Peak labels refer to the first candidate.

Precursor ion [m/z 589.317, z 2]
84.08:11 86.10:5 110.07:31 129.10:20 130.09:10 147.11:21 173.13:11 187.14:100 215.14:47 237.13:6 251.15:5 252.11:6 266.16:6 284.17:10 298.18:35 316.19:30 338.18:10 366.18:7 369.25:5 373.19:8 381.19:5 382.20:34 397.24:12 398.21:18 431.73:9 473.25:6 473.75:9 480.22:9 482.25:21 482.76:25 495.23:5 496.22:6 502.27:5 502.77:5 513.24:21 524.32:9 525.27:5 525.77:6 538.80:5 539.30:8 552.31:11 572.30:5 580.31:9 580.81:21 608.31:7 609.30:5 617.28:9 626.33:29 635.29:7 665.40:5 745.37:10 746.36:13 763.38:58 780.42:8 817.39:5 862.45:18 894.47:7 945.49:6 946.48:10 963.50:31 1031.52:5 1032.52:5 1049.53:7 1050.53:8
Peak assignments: 147.11 is y1 +K, 284.17 is y2 +H, 513.24 is y4 +NS(+27.99), 626.33 is y5 +I, 763.38 is y6 +H, 382.20 is y6++, 862.45 is y7 +V, 431.73 is y7++, 963.50 is y8 +T, 482.25 is y8++, 538.80 is y9++ +L, 215.14 is b2 +TL, 316.19 is b3 +T, 552.31 is b5 +VH, 665.40 is b6 +I, 894.47 is b8 +NS(+27.99), 1031.52 is b9 +H, 129.10 is y1-H2O, 130.09 is y1-NH3, 266.16 is y2-H2O, 381.19 is y3-H2O, 495.23 is y4-H2O, 496.22 is y4-NH3, 608.31 is y5-H2O, 609.30 is y5-NH3, 745.37 is y6-H2O, 746.36 is y6-NH3, 373.19 is y6-H2O++, 945.49 is y8-H2O, 946.48 is y8-NH3, 473.25 is y8-H2O++, 298.18 is b3-H2O, 397.24 is b4-H2O, 187.14 is a2, 524.32 is a5, 580.31 is precursor-H2O++, 237.13 is VH internal, 251.15 is HI internal, 338.18 is TVH internal, 480.22 is HINS(+27.99) internal, 84.08 is imm. K-NH3, 86.10 is imm. L/I, 110.07 is imm. H, 482.76 is y8++ isotope, 1032.52 is b9 isotope
Top candidate: TLTVHINS(+27.99)HK
Match confidence: 0.85
Other contenders: none of these, probability 0.15
Theoretical neutral mass: 1176.6251 Da; Share of listed intensity explained: 83%; Bond coverage: 8 of 9; Species: Prevotella intermedia

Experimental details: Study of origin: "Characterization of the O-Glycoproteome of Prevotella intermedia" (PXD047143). The sample comes from Prevotella intermedia ATCC 25611 = DSM 20706. Prevotella intermedia was fractionated into membrane, soluble, detergent-extracted inner membrane and outer membrane vesicle samples to characterise its O-glycoproteome. Some membrane and vesicle samples were partially deglycosylated with trifluoromethanesulfonic acid. Proteins were separated by SDS-PAGE into 12 gel segments, digested and analysed by LC-MS/MS. Sample details: strain: ATCC 25611. Enzyme: trypsin. MS used: Orbitrap Fusion Lumos.